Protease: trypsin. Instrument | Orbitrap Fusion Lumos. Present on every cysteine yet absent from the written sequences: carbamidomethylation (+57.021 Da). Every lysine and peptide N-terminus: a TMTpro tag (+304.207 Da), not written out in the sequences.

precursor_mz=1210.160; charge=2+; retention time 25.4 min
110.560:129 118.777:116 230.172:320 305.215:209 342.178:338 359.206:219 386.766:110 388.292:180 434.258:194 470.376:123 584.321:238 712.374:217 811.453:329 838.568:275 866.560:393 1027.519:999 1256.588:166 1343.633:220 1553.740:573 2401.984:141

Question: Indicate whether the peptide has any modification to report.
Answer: Negative.

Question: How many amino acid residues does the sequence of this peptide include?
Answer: Number of residues: 18.

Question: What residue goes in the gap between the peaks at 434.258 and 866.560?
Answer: Peak-to-peak difference 432.302; matches lysine (K) with a TMTpro tag, residue mass 432.302.

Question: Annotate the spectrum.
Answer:
m/z 305.22: whole tag
m/z 342.18: y3-NH3+
m/z 359.21: y3+
m/z 434.26: b1+
m/z 584.32: y5+
m/z 712.37: y7+
m/z 811.45: y8+
m/z 838.57: a2+
m/z 866.56: b2+
m/z 1027.52: y10+
m/z 1256.59: y13+
m/z 1343.63: y14+
m/z 1553.74: y16+

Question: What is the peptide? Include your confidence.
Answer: EKPLSGGDSEVGAPQPSR (very high, 99%)

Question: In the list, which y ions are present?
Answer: y3, y5, y7, y8, y10, y13, y14 and y16.

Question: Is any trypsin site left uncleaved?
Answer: Missed cleavages: none.

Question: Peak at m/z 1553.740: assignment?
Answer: Peak at m/z 1553.740, assigned y16+: the last 16 residues (PLSGGDSEVGAPQPSR), charge 1+.